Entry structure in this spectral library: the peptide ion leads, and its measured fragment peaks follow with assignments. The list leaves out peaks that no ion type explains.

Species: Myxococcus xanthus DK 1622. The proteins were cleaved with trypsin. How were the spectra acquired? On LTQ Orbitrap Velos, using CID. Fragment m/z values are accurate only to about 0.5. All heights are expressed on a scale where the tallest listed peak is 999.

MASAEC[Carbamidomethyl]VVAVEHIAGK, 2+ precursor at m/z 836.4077
525.4;205 y5
526.4;67 y5 isotope
636.4;81 y6-H2O
654.4;420 y6
655.5;146 y6 isotope
691.9;57 y13++
749.4;153 b7
750.5;51 b7 isotope
753.5;373 y7
754.5;122 y7 isotope
771.0;58 y15++
824.6;710 y8
825.8;238 y8 isotope
919.5;86 b9
923.6;533 y9
924.6;267 y9 isotope
1018.7;99 b10
1022.7;170 y10
1023.7;96 y10 isotope
1147.8;999 b11
1148.7;56 b11 isotope
1182.7;278 y11
1183.7;210 y11 isotope
1284.6;90 b12
1285.7;54 b12 isotope
1311.7;104 y12
1312.7;93 y12 isotope
1397.8;113 b13
1398.8;90 b13 isotope
1468.8;103 b14
1470.0;138 y14
Conf.: very high, 99%